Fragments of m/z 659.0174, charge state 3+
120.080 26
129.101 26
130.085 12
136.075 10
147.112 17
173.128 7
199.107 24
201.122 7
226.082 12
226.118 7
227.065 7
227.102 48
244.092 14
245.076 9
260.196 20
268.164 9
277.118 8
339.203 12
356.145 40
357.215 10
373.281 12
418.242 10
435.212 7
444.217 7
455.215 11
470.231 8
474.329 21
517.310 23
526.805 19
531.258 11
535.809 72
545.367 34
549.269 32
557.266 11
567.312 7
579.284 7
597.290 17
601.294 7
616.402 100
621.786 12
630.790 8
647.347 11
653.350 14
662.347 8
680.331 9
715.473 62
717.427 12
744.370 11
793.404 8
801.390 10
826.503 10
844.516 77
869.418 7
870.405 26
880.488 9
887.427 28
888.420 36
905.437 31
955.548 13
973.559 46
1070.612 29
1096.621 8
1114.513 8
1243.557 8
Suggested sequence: QDIKEFGSPEEVAATLIK [high]
Mods: none
Molecular formula: C88H143N21O30
Share of listed intensity explained: 77%
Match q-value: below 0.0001
Protein: PsbP C-terminal domain-containing protein (KIW84_035609, A0A9D4Y203)
Location: 139-156
Species: Pisum sativum
Precursor neutral mass: 1974.030 Da
Order not fixed by the main ion series: Q1-D2, I3-S8
Annotated peaks:
m/z 120.080: Imm-F
m/z 129.101: y1-H2O
m/z 130.085: y1-NH3
m/z 147.112: y1
m/z 199.107: int(PE-CO)
m/z 226.082: b2-H2O
m/z 227.065: b2-NH3
m/z 227.102: int(PE)
m/z 244.092: b2
m/z 260.196: y2
m/z 277.118: int(EF)
m/z 356.145: int(PEE)
m/z 357.215: int(DIK)
m/z 373.281: y3
m/z 444.217: b8-H2O 2+
m/z 455.215: int(PEEV)
m/z 474.329: y4
m/z 526.805: y10-H2O 2+
m/z 535.809: y10 2+
m/z 545.367: y5
m/z 557.266: b10-H2O 2+
m/z 597.290: b5-NH3
m/z 616.402: y6
m/z 621.786: b11-H2O 2+
m/z 630.790: b11 2+
m/z 653.350: parent-NH3 3+
m/z 680.331: b12 2+
m/z 715.473: y7
m/z 826.503: y8-H2O
m/z 844.516: y8
m/z 887.427: b8-H2O
m/z 888.420: b8-NH3
m/z 905.437: b8
m/z 955.548: y9-H2O
m/z 973.559: y9
m/z 1070.612: y10
m/z 1114.513: b10-NH3
m/z 1243.557: b11-NH3

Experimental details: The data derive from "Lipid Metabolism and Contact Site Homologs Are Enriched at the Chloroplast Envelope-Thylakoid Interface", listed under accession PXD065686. Biological source: Lathyrus oleraceus. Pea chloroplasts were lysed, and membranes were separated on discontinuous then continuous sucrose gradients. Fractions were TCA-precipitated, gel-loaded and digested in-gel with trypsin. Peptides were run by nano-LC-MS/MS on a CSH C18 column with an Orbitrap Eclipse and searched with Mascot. The sample: material: chloroplast membrane fraction; extract: sucrose gradient membrane fraction, in-gel tryptic digest. The digesting enzyme was trypsin. MS/MS acquired on Orbitrap Eclipse.